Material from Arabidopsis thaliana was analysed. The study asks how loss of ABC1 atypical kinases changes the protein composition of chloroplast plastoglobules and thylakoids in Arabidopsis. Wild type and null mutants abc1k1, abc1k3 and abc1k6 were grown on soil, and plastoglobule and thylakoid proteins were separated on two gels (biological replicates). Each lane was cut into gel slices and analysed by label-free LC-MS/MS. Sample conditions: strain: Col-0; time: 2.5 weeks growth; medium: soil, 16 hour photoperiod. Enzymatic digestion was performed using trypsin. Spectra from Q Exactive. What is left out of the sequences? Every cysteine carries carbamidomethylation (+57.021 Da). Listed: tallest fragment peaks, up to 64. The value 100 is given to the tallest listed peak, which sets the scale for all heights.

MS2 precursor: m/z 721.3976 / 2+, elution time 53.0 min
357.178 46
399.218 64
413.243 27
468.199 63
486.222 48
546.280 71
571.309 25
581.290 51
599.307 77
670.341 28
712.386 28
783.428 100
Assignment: ELQDIIAILGLDE (prob. 0.90)
Elemental formula: C64H108N14O23; Calculated mass: 1440.7712 Da; Matched intensity: 75%; Bonds covered: 5 of 12; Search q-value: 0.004; Precursor neutral mass: 1440.781 Da; Termini: one end was not made by the enzyme
Marked peaks:
546.280: y5
486.222: b4
599.307: b5
712.386: b6
783.428: b7
581.290: b5-H2O
571.309: a5
357.178: int LQD
413.243: int DIIA